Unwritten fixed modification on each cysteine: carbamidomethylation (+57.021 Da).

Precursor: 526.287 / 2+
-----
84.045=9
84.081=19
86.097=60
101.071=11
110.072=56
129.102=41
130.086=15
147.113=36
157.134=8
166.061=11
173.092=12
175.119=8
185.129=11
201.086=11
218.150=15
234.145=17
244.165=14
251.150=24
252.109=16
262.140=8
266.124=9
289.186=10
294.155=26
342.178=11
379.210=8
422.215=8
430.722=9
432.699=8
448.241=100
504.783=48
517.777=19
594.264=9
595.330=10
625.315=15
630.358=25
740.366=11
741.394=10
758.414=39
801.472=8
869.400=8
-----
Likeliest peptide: (+43.01)-IHQAQAAAAK
Posterior probability: 0.99
Also possible: none
Calculated monoisotopic mass: 1050.5570 Da
Explained intensity: 65%
Bonds covered: 6 of 9
Species: Homo sapiens
Fragment assignments:
84.045,immonium Q-NH3
84.081,immonium K-NH3
86.097,immonium L/I
101.071,immonium Q
110.072,immonium H
129.102,a1+
130.086,y1-NH3+
147.113,y1+
218.150,y2+
266.124,internal-HQ
289.186,y3+
294.155,b2+
342.178,internal-AQAA
422.215,b3+
448.241,y9++
517.777,precursor-NH3++
630.358,y7+
741.394,y8-NH3+
758.414,y8+

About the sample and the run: This one is from Homo sapiens. Sample details: strain: U2OS; treatment: hydroxyurea; time: 2 h; extract: His10-SUMO-2 conjugate purification (denaturing). Peptides were produced with trypsin as the protease. The data were collected using HCD fragmentation.